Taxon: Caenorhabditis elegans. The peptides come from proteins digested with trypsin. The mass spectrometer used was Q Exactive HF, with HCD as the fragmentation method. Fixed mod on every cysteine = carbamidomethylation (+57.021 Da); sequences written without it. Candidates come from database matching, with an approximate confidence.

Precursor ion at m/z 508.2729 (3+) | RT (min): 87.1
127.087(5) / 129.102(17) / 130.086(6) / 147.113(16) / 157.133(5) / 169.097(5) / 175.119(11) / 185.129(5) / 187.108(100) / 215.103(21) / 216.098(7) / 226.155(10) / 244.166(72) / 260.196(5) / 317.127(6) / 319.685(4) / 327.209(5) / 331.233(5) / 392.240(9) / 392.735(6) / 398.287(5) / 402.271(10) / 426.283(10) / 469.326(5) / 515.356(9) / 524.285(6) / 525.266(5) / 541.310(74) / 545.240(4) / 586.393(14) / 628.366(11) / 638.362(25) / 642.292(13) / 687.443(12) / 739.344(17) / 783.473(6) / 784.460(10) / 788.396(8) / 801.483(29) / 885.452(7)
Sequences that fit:
1. RLGVDPPCGVLDPK (firm)
Modified residues: only the fixed ones
Mass error: -0.3 ppm
Share of listed intensity explained: 49%
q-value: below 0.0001
Peaks accounted for: 541.310 b5 | 244.166 y2 | 638.362 b6 | 129.102 y1-H2O | 147.113 y1 | 642.292 int(PCGVLD) | 628.366 y6 | 226.155 y2-H2O | 426.283 b4 | 788.396 y7 | 885.452 y8 | 130.086 y1-NH3 | 317.127 int(CGV) | 524.285 b5-NH3 | 398.287 a4 | 127.087 b2-NH3^2+ | 319.685 b6^2+
Apparently also in the isolation window: DVNTAIAAIK (2+, m/z 508.29): 215.103 b2 | 260.196 y2 | 331.233 y3 | 402.271 y4 | 515.356 y5 | 586.393 y6 | 687.443 y7 | 801.483 y8